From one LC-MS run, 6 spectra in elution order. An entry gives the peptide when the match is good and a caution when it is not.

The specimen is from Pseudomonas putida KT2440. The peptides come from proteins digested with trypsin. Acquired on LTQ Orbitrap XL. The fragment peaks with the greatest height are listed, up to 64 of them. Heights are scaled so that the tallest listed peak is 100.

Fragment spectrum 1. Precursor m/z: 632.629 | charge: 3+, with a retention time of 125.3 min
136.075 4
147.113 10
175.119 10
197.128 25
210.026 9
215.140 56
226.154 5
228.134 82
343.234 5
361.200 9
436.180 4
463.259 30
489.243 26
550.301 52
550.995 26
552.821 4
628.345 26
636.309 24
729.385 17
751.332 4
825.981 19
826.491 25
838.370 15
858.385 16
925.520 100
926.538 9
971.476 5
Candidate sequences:
1. GDTERLEGLSSDFGQQ[+0.9840]R, 45%
2. GDTERLEGLSSDFGQ[+0.9840]QR, 40%
Localization is not certain.
Annotated peaks (best match):
ion	m/z
y1	175.119
y4	489.243
y5	636.309
y6	751.332
y7	838.370
b8	858.385
b9	971.476

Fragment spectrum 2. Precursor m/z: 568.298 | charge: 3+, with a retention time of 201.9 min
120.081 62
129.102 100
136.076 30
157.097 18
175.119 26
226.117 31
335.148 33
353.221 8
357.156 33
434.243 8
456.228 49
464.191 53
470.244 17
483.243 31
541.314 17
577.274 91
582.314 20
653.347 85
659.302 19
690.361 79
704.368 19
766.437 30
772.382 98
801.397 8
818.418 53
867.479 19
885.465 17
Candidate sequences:
1. KGATGEN[+0.9840]LLQLLEC[+57.0215]R, 95%
Annotated peaks:
ion	m/z
b3-H2O^2	120.081
y1	175.119
y2	335.148
y3	464.191
y4	577.274
b7	659.302
y5	690.361
b8	772.382
y6-NH3	801.397
y6	818.418
b9	885.465

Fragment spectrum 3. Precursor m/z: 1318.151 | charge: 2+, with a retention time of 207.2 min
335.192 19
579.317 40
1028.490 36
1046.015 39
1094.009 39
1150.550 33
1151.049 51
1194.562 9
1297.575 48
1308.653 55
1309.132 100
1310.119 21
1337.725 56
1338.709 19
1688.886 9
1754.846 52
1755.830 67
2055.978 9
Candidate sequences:
1. VTVEDC[+57.0215]LEHVDNRFELVMLSTK with an M+1 precursor, 90%
Annotated peaks:
ion	m/z
y3	335.192
y5	579.317
b17^2	1028.490
y17^2	1046.015
b18^2	1094.009
b19^2	1150.550
b19^2 13C	1151.049
b11	1297.575
precursor-H2O^2	1308.653
precursor-NH3^2	1309.132
y11	1337.725
y14	1688.886
b17	2055.978

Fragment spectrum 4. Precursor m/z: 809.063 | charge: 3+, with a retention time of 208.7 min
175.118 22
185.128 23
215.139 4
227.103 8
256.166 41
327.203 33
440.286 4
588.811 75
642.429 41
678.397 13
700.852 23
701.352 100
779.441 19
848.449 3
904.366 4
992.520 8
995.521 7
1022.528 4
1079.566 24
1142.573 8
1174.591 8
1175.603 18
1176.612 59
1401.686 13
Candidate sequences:
1. LGDDM[+15.9949]TGVDLGASPGGWTYQLVR with an M+1 precursor, 90%
Annotated peaks:
ion	m/z
y1	175.118
y10^2	588.811
y5	678.397
y6	779.441
y8	1022.528
y9	1079.566
y10	1176.612

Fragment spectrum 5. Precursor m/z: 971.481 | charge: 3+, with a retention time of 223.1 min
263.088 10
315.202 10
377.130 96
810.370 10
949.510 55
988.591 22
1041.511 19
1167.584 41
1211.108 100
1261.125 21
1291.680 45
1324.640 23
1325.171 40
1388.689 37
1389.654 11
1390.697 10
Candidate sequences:
1. MMNLSSSFDHRVVDGMDAALFIQAVR with an M+2 precursor, 90%
Annotated peaks:
ion	m/z
b2	263.088
b3	377.130
b14^2	810.370
y17^2	949.510
y9	988.591
y21^2	1167.584
y22^2	1211.108
y12	1291.680
y13-H2O	1388.689

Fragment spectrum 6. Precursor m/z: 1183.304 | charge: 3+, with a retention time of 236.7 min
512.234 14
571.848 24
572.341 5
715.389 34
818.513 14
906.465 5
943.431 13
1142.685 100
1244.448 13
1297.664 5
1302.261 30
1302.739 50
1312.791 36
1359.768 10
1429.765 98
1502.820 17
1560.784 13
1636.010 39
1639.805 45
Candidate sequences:
1. AVGEWSQANPQEVTDQ[+0.9840]VAPLLGLPAGITLTSVKR with an M+1 precursor, 20%
2. AVGEWSQANPQ[+0.9840]EVTDQVAPLLGLPAGITLTSVKR with an M+1 precursor, 20%
3. AVGEWSQANPQEVTDQVAPLLGLPAGITLTSVKR with an M+2 precursor, 15%
The 1 Da shift has two readings: isotope or deamidation.
Annotated peaks (best match):
ion	m/z
y11^2	571.848
y5-H2O	572.341
y16^2	818.513
b9	943.431
y11	1142.685
y25^2	1302.739
y13	1312.791
y26^2	1359.768
y29^2	1502.820
y16	1636.010